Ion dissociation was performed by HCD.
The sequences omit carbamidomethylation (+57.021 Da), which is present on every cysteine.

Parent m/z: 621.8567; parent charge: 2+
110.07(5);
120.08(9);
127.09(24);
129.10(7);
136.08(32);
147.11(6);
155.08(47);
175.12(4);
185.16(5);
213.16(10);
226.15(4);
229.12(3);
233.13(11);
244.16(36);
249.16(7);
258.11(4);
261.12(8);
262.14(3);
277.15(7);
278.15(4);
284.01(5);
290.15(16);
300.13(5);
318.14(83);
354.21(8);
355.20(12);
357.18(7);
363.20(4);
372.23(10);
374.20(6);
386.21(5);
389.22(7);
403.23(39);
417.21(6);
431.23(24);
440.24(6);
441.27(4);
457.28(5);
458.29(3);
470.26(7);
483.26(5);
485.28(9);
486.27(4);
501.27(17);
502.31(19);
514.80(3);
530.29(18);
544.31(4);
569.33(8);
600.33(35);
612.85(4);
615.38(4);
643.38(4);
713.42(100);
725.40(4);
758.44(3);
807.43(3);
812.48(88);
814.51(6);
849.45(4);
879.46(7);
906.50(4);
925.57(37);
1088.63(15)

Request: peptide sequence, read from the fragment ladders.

At charge 2+, a precursor m/z of 621.8567 gives a neutral mass of 1241.699 Da.

y series, read from the C-terminus, beginning at water plus a proton (19.018):
y1 147.11: +128.09 = K
y2 244.16: +97.05 = P
y4 501.27: +257.11 = a gap that may be A + W, or E + Q (this step gives no order)
y5 600.33: +99.06 = V
y6 713.42: +113.09 = L/I
y7 812.48: +99.06 = V
y8 925.57: +113.09 = L/I
y9 1088.63: +163.06 = Y
The last y ion falls 154.08 short of MH+, which corresponds to a gap that may be G + P (this step gives no order)

b ions in order from the N-terminus, measured from a proton (1.007):
b2 155.08: +154.07 = a gap that may be G + P (this step gives no order)
b3 318.14: +163.06 = Y
b4 431.23: +113.09 = L/I
b5 530.29: +99.06 = V
b6 643.38: +113.09 = L/I

What the steps support is [gap 154.07]YLVLV[gap 257.11]PK; they leave the rest open. Read L as L or I.

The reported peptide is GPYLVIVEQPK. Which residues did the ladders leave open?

154.07: GP, 154.074 by calculation
257.11: EQ, 257.101 by calculation
Total: 1241.702 Da calculated, 1241.699 Da from the precursor.

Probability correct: 0.99
Peak annotations: a2 127.09; y1-H2O 129.10; immonium Y 136.08; y1 147.11; b2 155.08; int LV-CO 185.16; int LV 213.16; y2-H2O 226.15; int VE 229.12; int PY-CO 233.13; y2 244.16; int YL-CO 249.16; int EQ 258.11; int PY 261.12; int YL 277.15; a3 290.15; b3-H2O 300.13; b3 318.14; y3-H2O 354.21; y3-NH3 355.20; int VEQ 357.18; int PYL 374.20; a4 403.23; b4 431.23; int VIVE 441.27; int IVEQ 470.26; y4-H2O 483.26; y4 501.27; b5 530.29; y5 600.33; prec-H2O++ 612.85; a6 615.38; b6 643.38; y6 713.42; y7 812.48; y8 925.57; y9 1088.63